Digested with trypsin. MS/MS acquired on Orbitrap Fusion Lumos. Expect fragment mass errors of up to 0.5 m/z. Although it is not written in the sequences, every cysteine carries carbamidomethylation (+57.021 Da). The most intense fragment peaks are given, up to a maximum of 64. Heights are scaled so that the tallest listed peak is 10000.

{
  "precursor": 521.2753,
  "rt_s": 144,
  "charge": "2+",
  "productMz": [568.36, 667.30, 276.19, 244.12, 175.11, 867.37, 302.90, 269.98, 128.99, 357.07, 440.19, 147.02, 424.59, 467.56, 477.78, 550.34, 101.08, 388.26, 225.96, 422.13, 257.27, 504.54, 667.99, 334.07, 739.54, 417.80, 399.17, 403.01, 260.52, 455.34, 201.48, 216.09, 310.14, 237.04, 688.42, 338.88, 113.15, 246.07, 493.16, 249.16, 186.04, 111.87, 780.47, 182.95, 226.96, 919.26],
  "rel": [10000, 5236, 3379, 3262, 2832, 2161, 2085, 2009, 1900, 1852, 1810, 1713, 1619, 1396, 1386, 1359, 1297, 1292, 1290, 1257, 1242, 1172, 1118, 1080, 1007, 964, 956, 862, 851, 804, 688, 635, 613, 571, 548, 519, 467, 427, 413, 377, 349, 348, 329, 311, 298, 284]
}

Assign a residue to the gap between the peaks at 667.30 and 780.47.
Measured gap 113.17 versus residue mass 113.08: a match to leucine or isoleucine (L/I).

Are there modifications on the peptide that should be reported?
Negative.

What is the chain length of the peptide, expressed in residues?
Its length is 9 residues.

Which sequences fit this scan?
SSSLVQHQR
Estimated probability: 0.99

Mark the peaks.
a2+ 147.02, y1+ or b2+ 175.11, b3-H2O+ 244.12, y2+ 302.90, y5++ 334.07, b4-H2O+ 357.07, y3-H2O+ 422.13, y3+ 440.19, y8++ 477.78, y4+ 568.36, y5+ 667.30, b7+ 739.54, y6+ 780.47, y7+ or b8+ 867.37

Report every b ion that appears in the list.
b7.

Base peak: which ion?
m/z 568.36 is due to y4+, that is, the last 4 residues (QHQR), charge 1+.